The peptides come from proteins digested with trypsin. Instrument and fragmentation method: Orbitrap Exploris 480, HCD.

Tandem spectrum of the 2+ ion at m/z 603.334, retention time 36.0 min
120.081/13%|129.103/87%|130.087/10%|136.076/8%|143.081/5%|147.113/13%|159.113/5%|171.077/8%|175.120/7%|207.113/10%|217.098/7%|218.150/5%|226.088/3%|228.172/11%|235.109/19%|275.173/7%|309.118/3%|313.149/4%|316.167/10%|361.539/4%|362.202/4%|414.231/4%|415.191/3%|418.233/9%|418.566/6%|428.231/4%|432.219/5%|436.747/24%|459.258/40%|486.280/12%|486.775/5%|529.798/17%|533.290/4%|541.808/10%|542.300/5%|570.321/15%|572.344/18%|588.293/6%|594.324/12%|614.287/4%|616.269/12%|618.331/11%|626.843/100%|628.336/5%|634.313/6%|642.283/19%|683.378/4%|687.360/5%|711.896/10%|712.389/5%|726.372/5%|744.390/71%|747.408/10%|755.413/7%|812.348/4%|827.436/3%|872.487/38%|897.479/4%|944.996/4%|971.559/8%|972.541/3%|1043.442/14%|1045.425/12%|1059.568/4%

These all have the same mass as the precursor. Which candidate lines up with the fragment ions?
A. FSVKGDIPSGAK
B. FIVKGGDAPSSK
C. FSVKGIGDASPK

Pick A, FSVKGDIPSGAK. Matched b and y fragment ions: 16 for A, 3 for B and 9 for C.

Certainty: almost certain
Ion assignments:
147.11 y(1)
218.15 y(2)
275.17 y(3)
362.20 y(4)
459.26 y(5)
572.34 y(6)
687.36 y(7)
744.39 y(8)
872.49 y(9)
436.75 y(9)²⁺
971.56 y(10)
486.28 y(10)²⁺
529.80 y(11)²⁺
235.11 b(2)
634.31 b(6)
747.41 b(7)
129.10 y(1)-H2O
130.09 y(1)-NH3
726.37 y(8)-H2O
428.23 y(9)-NH3²⁺
217.10 b(2)-H2O
316.17 b(3)-H2O
827.44 b(8)-NH3
207.11 a(2)
594.32 p-H2O²⁺
228.17 internal-VK
313.15 internal-PSGA
120.08 immonium F